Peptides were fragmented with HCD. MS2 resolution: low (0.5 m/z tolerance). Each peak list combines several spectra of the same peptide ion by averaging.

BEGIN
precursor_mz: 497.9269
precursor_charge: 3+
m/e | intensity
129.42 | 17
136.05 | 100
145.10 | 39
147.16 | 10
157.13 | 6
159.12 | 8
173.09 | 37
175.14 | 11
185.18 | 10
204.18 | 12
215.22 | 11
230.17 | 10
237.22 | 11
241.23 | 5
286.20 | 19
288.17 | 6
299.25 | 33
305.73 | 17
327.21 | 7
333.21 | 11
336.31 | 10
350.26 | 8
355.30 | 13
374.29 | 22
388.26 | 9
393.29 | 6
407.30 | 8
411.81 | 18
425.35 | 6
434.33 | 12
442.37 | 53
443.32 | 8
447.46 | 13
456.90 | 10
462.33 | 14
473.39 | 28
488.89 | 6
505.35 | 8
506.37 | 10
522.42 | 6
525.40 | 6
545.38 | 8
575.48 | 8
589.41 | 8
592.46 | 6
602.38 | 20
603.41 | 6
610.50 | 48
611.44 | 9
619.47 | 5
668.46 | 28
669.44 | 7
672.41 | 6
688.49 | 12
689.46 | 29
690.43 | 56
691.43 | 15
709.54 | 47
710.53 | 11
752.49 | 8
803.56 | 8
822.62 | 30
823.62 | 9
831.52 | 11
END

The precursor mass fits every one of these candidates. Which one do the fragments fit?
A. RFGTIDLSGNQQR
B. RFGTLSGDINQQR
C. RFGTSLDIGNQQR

A. Matched b and y ion counts: 10 for A, 6 for B and 5 for C.

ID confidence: confident
Assigned peaks:
  690.43 b(6)
  689.46 y(6)
  668.46 y(12) 2+
  602.38 y(5)
  286.20 b(2)-H2O or y(2)-NH3
  691.43 b(6) M+1
  462.33 b(4)
  333.21 a(3)
  175.14 y(1)
  575.48 b(5)
  803.56 b(7)
  545.38 y(4)
  288.17 b(5) 2+
  522.42 b(10)-H2O 2+
  603.41 y(5) M+1
  157.13 y(1)-H2O